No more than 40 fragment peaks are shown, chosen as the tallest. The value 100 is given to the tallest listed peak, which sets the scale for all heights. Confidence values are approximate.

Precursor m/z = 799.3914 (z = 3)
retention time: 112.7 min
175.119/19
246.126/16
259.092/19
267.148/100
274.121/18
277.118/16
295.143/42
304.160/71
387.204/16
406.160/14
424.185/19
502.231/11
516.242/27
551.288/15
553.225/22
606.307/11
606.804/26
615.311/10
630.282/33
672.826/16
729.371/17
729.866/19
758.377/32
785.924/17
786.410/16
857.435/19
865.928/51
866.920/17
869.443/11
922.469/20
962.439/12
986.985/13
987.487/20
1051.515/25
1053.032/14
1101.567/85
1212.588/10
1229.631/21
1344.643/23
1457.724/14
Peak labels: y1 (175.119), y2 (304.160), y4 (516.242), y5 (630.282), y6 (758.377), y7 (857.435), y9 (1101.567), y9^2 (551.288), y10 (1229.631), y10^2 (615.311), y11 (1344.643), y11^2 (672.826), y12 (1457.724), y12^2 (729.371), y13^2 (785.924), y14^2 (865.928), y15^2 (922.469), y16^2 (986.985), y17^2 (1051.515), b2 (295.143), b3 (424.185), b4 (553.225), y8-NH3 (987.487), y10-NH3 (1212.588), y10-H2O^2 (606.307), y10-NH3^2 (606.804), a2 (267.148), internal-IC(cam)-CO (246.126), internal-EE (259.092), internal-IC(cam) (274.121), internal-FE (277.118), internal-IC(cam)L (387.204), internal-FEE (406.160), internal-C(cam)LLD (502.231), y12^2 M+1 (729.866)
Proposed sequence: FFEEIC(cam)LLDQPFVKNPDER
P(correct): 99%
Modified residues: carbamidomethylation on C6
Formula: C109H162N26O33S
Bonds covered: 15 of 18
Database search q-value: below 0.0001
Organism: Bacillus atrophaeus
Order not shown by the fragments: P11-F12, P16-D17

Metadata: The sample is from Bacillus atrophaeus ATCC 9372. Recorded for this sample: strain: ATCC 9372; material: spores; extract: SDS-PAGE single band, trypsin digest. The proteins were cleaved with trypsin. Instrument of acquisition: Q Exactive HF.